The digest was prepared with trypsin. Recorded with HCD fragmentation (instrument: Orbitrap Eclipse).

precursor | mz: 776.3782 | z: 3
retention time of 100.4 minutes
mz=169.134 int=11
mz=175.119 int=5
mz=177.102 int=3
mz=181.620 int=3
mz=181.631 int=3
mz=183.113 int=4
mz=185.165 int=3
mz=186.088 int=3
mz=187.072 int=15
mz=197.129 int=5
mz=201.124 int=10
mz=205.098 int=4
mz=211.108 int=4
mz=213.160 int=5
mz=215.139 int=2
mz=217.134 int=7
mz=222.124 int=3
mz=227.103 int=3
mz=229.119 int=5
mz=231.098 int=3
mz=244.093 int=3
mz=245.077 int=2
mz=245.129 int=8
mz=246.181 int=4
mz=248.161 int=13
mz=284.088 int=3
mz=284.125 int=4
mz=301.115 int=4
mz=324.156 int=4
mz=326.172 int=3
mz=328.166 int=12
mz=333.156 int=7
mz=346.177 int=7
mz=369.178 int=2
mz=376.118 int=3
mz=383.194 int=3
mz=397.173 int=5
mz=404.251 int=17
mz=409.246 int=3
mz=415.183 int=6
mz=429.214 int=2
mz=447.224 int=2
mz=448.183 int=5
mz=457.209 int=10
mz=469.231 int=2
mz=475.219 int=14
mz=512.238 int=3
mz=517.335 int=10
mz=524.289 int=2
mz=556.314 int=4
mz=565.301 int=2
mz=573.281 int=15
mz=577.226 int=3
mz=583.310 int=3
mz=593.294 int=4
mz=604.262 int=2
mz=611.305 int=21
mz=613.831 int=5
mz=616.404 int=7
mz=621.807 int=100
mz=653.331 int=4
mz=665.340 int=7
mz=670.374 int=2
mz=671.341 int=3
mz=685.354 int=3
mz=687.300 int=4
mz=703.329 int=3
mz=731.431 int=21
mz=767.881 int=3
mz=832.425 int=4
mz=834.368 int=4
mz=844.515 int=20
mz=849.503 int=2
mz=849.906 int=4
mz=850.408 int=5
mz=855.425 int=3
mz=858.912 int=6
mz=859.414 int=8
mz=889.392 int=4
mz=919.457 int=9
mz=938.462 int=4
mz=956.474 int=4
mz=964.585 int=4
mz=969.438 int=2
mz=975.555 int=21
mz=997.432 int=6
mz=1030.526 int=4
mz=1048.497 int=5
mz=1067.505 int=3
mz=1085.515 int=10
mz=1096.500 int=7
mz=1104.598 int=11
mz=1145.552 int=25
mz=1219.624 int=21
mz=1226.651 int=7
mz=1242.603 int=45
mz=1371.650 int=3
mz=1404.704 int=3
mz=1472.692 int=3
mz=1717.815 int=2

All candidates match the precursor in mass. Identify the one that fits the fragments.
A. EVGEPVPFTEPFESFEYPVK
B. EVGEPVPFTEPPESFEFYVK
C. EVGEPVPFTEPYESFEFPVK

Result: B, EVGEPVPFTEPPESFEFYVK. Number of matched b and y ions: 15 for A, 21 for B and 15 for C.

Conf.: 0.99
Matched peaks: 246.181 (y2+ +VK), 409.246 (y3+ +Y), 556.314 (y4+ +F), 685.354 (y5+ +E), 832.425 (y6+ +F), 919.457 (y7+ +S), 1048.497 (y8+ +E), 1145.552 (y9+ +P), 573.281 (y9++), 1242.603 (y10+ +P), 621.807 (y10++), 1371.650 (y11+ +E), 1472.692 (y12+ +T), 858.912 (y14++ +PF), 229.119 (b2+ +EV), 415.183 (b4+ +GE), 512.238 (b5+ +P), 611.305 (b6+ +V), 855.425 (b8+ +PF), 956.474 (b9+ +T), 1085.515 (b10+ +E), 849.906 (y14-H2O++), 211.108 (b2-H2O+), 397.173 (b4-H2O+), 593.294 (b6-H2O+), 938.462 (b9-H2O+), 1067.505 (b10-H2O+), 201.124 (a2+), 583.310 (a6+), 169.134 (internal PV-CO), 187.072 (internal GE), 197.129 (internal PV), 217.134 (internal PF-CO), 227.103 (internal EP), 231.098 (internal TE), 245.129 (internal PF), 284.125 (internal GEP), 324.156 (internal EPP), 326.172 (internal EPV), 328.166 (internal PFT-H2O), 346.177 (internal PFT), 383.194 (internal VGEP), 475.219 (internal PFTE), 671.341 (internal PVPFTE), 687.300 (internal PPESFE), 850.408 (y14-H2O++ 13C), 859.414 (y14++ 13C)